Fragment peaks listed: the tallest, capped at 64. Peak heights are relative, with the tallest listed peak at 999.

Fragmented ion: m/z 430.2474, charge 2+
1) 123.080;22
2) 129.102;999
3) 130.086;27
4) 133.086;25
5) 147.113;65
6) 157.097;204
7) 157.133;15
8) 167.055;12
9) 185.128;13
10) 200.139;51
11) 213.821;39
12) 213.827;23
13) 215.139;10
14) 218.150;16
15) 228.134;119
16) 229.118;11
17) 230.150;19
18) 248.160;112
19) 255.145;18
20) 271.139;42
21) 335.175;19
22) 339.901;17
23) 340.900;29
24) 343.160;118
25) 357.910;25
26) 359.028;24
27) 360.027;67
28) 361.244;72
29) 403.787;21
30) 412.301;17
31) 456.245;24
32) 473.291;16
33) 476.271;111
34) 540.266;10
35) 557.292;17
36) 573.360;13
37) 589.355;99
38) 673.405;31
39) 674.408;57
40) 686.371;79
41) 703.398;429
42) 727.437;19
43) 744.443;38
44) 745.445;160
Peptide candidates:
1. GVNLDITK - very high, 99%
Theoretical neutral mass: 858.4811 Da; Intensity explained: 77%; Protein match: Bicarbonate-binding protein CmpA (cmpA, Q55460); Position in protein: 164-171; Taxon: Synechocystis sp.; Neutral mass: 858.480 Da
Fragment matches: 147.11 y1 | 248.16 y2 | 361.24 y3 | 476.27 y4 | 589.36 y5 | 703.40 y6 | 157.10 b2 | 271.14 b3 | 130.09 y1-NH3 | 230.15 y2-H2O | 686.37 y6-NH3 | 129.10 a2 | 200.14 int. NL-CO | 215.14 int. IT | 228.13 int. NL | 229.12 int. LD | 343.16 int. NLD | 456.25 int. NLDI

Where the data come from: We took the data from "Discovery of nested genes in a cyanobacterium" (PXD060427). The analysed material came from Synechocystis sp. PCC 6803. The sample: strain: PCC 6803 wild type; material: cells; genotype: wild type carrying rhamnose-inducible FLAG-tagged protein plasmid; medium: CD medium, high-density cultivation; time: 24 h after rhamnose induction; extract: anti-FLAG co-immunoprecipitation eluate. Digestion was done with trypsin. For these measurements the instrument was Q Exactive HF. Fragment peaks have been charge-reduced to 1+ wherever their charge could be determined.